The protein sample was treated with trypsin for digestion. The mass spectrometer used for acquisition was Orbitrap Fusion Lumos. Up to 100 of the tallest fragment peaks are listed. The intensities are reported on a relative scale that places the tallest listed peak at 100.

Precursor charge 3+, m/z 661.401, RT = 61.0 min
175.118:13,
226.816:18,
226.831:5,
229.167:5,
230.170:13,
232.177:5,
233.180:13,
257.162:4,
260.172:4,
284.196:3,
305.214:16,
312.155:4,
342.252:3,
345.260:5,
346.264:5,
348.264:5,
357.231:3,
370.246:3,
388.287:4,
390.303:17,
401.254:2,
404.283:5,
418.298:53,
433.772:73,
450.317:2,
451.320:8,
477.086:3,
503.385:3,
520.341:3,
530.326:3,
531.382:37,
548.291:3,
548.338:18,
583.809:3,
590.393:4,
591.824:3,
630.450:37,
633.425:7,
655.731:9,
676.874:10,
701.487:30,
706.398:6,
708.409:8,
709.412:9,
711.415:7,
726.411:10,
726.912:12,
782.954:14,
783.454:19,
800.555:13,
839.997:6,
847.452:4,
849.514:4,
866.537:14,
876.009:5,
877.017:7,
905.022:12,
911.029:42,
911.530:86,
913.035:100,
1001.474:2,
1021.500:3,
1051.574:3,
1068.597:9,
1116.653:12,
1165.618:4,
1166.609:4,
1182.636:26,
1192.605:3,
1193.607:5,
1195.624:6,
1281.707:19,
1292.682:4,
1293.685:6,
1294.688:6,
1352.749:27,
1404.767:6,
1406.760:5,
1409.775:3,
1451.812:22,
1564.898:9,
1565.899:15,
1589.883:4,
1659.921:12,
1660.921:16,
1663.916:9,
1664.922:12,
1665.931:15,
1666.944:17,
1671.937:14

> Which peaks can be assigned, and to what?
y5^2+ = 433.772, b1 = 418.298, b2 = 531.382, b3 = 630.450, b4 = 701.487, y10 = 1352.749, y8 = 1182.636, y11 = 1451.812, y9 = 1281.707, y12^2+ 13C = 783.454, a1 = 390.303, tag ion = 305.214, y12 13C = 1565.899, y12^2+ = 782.954, y5 = 866.537, b5 = 800.555, y1 = 175.118, b8 = 1116.653, y11^2+ 13C = 726.912, y10^2+ = 676.874, y11^2+ = 726.411, y7 = 1068.597, precursor-17^3+ = 655.731, y12 = 1564.898, y5-17 = 849.514, y8-17 = 1165.618, y2-17 = 590.393, y7-17 = 1051.574, internal IVA = 284.196, a2 = 503.385, y8^2+ = 591.824

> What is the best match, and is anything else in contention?
[TMTpro]-LIVAVNSDASTK[TMTpro]R
Chance of being right: 0.99
Could also be: none close

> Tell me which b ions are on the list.
b1, b2, b3, b4, b5 and b8.